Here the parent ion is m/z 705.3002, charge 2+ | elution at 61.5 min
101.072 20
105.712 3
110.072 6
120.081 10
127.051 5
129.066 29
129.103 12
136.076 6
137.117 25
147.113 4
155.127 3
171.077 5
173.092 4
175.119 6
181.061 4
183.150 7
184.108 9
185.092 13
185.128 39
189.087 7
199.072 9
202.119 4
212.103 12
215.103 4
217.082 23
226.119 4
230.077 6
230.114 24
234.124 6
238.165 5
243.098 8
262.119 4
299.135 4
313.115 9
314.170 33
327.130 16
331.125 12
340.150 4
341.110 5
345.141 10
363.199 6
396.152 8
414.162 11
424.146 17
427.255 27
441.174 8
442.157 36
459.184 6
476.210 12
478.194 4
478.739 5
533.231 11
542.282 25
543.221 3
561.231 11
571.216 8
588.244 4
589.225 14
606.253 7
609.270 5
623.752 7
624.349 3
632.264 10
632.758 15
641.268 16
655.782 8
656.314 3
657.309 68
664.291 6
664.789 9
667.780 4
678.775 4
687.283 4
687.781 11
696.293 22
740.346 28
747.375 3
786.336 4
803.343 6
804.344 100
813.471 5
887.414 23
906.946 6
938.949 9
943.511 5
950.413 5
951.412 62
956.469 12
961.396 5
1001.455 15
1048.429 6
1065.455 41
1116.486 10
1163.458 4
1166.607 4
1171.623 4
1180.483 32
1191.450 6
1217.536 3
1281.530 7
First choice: GATDNFM[Oxidation]DDIER[Label:13C(6)15N(4)]
Est. probability: 0.99
Also possible: -
PTMs: oxidation on M7 and a heavy SILAC label on R12; Monoisotopic mass: 1408.5804 Da; Precursor error: +3.8 ppm; Bonds covered: 10 of 11; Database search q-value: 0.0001; Protein match: T-complex protein 1 subunit theta (CCT8, Q7K3J0)
Identified fragments: y1 185.128, y2 314.170, y3 427.255, y4 542.282, y5 657.309, y6 804.344, y7 951.412, y7 2+ 476.210, y8 1065.455, y8 2+ 533.231, y9 1180.483, y10 1281.530, y10 2+ 641.268, b2 129.066, b3 230.114, b4 345.141, b5 459.184, b6 606.253, y6-CH4SO 740.346, y6-H2O 786.336, y7-CH4SO 887.414, y8-CH4SO 1001.455, y8-NH3 1048.429, y9-CH4SO 1116.486, y9-NH3 1163.458, y10-CH4SO 1217.536, y10-CH4SO 2+ 609.270, y10-H2O 2+ 632.264, y10-NH3 2+ 632.758, y11-H2O 2+ 667.780, b3-H2O 212.103, b4-H2O 327.130, b5-H2O 441.174, b5-NH3 442.157, b6-H2O 588.244, b6-NH3 589.225, a2 101.072, a3 202.119, precursor-H2O 2+ 696.293, int. AT 173.092, int. TD-CO 189.087, int. TD-H2O 199.072, int. TD 217.082, int. DN 230.077, int. NF-CO 234.124, int. NF 262.119, int. TDN-H2O 313.115, int. TDN 331.125, int. TDNF 478.194, F immonium 120.081

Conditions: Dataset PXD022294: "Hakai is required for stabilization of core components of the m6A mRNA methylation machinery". Species of origin: Drosophila melanogaster. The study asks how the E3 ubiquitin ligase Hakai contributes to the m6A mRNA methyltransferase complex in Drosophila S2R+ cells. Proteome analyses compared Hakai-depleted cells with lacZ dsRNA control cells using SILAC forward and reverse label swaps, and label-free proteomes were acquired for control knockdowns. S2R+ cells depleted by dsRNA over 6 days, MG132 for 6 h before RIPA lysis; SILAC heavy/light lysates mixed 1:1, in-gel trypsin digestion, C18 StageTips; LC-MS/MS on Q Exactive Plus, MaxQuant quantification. Sample details: strain: S2R+; material: cells; silac mix: Hakai knockdown (heavy) vs lacZ control knockdown (light), forward. The peptides come from proteins digested with trypsin. Instrument and fragmentation method: Q Exactive Plus, HCD.